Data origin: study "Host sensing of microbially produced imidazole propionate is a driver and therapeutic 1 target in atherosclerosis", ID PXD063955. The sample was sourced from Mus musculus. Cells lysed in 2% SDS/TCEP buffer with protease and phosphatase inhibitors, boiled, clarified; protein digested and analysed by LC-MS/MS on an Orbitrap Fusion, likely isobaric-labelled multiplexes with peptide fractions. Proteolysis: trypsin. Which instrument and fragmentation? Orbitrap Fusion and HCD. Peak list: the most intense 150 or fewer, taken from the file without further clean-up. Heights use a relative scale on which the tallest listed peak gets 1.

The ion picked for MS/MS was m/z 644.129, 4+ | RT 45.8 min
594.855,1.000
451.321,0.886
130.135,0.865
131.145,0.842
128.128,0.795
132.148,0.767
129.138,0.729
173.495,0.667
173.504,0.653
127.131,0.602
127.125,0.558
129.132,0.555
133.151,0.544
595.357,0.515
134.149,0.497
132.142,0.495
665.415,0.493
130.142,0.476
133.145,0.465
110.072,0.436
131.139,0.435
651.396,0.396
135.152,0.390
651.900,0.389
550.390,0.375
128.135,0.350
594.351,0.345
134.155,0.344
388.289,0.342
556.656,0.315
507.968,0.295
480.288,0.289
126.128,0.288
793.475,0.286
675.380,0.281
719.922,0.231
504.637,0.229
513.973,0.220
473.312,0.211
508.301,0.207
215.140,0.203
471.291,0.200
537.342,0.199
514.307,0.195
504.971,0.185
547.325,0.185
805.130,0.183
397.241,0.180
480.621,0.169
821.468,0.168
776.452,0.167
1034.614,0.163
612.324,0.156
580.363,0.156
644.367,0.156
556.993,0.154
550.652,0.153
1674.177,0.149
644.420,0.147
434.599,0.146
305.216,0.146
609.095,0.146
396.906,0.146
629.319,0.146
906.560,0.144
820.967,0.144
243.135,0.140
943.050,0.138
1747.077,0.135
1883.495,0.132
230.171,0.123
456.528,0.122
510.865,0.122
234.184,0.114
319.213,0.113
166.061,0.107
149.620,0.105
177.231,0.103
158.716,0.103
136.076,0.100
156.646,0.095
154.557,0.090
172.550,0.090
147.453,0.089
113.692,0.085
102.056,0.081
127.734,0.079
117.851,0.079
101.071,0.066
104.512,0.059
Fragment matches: immonium Q at 101.071 | immonium H at 110.072 | reporter ion at 126.128 | reporter ion at 127.125 | reporter ion at 127.131 | reporter ion at 128.128 | reporter ion at 128.135 | reporter ion at 129.132 | reporter ion at 129.138 | reporter ion at 130.135 | reporter ion at 130.142 | reporter ion at 131.139 | reporter ion at 131.145 | reporter ion at 132.142 | reporter ion at 132.148 | reporter ion at 133.145 | reporter ion at 133.151 | reporter ion at 134.149 | reporter ion at 134.155 | reporter ion at 135.152 | intact tag at 305.216 | b5(3+) at 396.906 | y4(2+) at 397.241 | b6(3+) at 434.599 | y1 at 451.321 | b3(2+) at 473.312 | b7(3+) at 480.288 | b7(3+) M+1 at 480.621 | b8(3+) at 513.973 | b8(3+) M+1 at 514.307 | b4(2+) at 537.342 | y2 at 550.390 | b9(3+) at 556.656 | b9(3+) M+1 at 556.993 | b10(3+) at 594.351 | b5(2+) at 594.855 | b5(2+) M+1 at 595.357 | b6(2+) at 651.396 | b6(2+) M+1 at 651.900 | y3 at 665.415 | b12(3+) at 675.380 | b7(2+) at 719.922 | y4-NH3 at 776.452 | y4 at 793.475 | y5 at 906.560 | y6 at 1034.614
Peptide call: (tmtpro)-K(tmtpro)AHQDIHTQLQDVK(tmtpro) [0.99]
Monoisotopic mass: 2572.4907 Da
Explained intensity: 72%
From protein: Golgi integral membrane protein 4 (Golim4, Q8BXA1)
Position in protein: 187-200